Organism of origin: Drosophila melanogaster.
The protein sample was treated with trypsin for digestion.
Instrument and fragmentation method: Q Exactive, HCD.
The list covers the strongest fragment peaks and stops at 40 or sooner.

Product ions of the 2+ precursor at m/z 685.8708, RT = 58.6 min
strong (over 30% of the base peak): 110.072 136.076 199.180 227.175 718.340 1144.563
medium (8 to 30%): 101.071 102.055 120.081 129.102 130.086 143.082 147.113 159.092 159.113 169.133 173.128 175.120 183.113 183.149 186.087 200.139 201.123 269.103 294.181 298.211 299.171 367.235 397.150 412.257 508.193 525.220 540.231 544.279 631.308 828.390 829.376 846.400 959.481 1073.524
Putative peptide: ILANIQSSSYFK
Est. probability: 99%
Mods: none | Elemental formula: C63H99N15O19 | Precursor mass error: +2.1 ppm | Backbone bonds with an ion: 9 of 11 | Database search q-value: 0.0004 | Observed mass: 1369.727 Da | Peptide ends: one end was not made by the enzyme | Residues the ladder does not order: S9-Y10
Peak identities: imm Q (101.071), imm F (120.081), y1-H2O (129.102), y1-NH3 (130.086), imm Y (136.076), y1 (147.113), internal AN (186.087), a2 (199.180), b2 (227.175), y2 (294.181), b3 (298.211), internal LAN (299.171), b4 (412.257), y4 (544.279), y5 (631.308), y6 (718.340), y7-H2O (828.390), y7-NH3 (829.376), y7 (846.400), y8 (959.481), y9 (1073.524), y10 (1144.563)